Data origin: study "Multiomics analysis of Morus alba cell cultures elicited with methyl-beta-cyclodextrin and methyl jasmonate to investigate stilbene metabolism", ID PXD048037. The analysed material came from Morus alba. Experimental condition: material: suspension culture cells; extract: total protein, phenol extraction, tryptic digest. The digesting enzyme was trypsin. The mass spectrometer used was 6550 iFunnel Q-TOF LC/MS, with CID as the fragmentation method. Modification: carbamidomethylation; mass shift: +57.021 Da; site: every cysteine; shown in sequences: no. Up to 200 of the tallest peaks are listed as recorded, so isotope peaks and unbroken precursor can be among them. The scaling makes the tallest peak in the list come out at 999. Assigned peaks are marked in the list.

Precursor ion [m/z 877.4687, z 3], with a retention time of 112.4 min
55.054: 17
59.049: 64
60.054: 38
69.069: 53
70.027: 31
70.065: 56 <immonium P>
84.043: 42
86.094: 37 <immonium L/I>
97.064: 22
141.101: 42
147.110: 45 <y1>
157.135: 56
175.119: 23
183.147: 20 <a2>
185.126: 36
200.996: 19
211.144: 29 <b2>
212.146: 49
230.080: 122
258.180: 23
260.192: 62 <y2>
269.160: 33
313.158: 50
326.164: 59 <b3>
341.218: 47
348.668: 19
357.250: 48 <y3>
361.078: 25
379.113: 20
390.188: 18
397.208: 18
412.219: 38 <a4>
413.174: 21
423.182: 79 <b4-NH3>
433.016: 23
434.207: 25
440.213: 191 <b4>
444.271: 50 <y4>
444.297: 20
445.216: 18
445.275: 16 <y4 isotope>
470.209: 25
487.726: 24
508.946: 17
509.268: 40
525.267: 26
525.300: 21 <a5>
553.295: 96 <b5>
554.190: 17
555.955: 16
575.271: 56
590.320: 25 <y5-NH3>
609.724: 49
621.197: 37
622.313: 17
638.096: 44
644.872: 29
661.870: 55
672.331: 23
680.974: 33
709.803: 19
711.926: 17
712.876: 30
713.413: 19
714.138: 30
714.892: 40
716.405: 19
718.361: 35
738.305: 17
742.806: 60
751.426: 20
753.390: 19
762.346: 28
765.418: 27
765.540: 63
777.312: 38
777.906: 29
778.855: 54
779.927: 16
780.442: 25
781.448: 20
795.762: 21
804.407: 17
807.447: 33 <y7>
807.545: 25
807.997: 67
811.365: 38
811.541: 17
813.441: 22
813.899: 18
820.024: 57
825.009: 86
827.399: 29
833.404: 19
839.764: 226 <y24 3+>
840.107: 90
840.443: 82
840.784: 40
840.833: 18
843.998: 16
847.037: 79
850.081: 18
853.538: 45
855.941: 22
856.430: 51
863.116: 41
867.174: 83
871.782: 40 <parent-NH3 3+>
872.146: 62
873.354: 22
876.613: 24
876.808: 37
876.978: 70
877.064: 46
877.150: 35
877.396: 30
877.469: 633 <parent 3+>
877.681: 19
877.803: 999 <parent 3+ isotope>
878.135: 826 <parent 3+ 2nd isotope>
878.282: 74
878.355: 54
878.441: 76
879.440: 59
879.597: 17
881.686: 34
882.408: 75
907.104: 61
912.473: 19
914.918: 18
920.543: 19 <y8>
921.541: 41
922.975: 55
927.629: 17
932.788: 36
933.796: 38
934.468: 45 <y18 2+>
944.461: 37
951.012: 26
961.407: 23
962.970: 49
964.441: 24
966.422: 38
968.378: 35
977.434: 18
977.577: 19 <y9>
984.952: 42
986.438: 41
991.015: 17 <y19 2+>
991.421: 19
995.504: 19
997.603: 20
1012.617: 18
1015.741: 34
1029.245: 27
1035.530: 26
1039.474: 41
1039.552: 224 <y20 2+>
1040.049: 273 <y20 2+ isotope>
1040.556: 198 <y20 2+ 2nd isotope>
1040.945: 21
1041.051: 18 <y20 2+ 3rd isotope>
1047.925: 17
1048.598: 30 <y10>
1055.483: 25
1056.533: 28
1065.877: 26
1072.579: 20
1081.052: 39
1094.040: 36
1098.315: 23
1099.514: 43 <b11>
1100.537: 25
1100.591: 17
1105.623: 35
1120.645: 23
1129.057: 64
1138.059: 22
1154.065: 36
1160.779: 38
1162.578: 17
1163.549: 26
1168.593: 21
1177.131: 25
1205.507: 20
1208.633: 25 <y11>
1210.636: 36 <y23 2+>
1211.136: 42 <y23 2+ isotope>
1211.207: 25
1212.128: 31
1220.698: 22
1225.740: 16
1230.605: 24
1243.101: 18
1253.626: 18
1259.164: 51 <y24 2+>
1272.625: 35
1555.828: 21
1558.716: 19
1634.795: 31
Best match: IPDNLPLDAGAPLLCAGITVYSPLK with a sodium ion in place of a proton (+21.982 Da); the site is not settled
Reliability: 40%
Neutral mass: 2629.384 Da